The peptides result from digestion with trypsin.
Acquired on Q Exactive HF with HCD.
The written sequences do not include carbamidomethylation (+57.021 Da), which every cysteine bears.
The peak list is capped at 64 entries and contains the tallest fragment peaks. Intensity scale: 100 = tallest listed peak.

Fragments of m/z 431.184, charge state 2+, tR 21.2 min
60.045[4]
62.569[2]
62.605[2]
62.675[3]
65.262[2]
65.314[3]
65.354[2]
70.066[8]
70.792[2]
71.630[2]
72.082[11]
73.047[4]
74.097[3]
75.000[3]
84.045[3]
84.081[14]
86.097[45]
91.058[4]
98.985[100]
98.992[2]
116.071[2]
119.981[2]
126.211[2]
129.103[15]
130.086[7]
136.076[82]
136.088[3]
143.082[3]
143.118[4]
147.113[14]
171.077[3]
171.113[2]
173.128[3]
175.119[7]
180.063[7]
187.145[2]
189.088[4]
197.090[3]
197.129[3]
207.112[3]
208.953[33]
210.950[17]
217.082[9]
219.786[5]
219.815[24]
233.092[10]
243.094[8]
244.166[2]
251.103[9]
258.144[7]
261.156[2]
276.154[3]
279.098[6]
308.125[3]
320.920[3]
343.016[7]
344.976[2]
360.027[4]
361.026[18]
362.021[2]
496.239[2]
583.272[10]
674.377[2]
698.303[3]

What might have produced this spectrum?
YDSGYEK
Reliability: firm, 99%

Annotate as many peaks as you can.
* 60.045 = imm(S)
* 84.045 = imm(E-H2O)
* 84.081 = imm(K-NH3)
* 129.103 = y1-H2O
* 130.086 = y1-NH3
* 136.076 = imm(Y)
* 147.113 = y1
* 251.103 = a2
* 258.144 = y2-H2O
* 276.154 = y2
* 279.098 = b2
* 308.125 = int. SGY
* 496.239 = y4
* 583.272 = y5
* 698.303 = y6

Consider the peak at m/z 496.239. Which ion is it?
The peak at m/z 496.239 belongs to y4, i.e. the last 4 residues (GYEK), charge 1+.

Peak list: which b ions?
b2.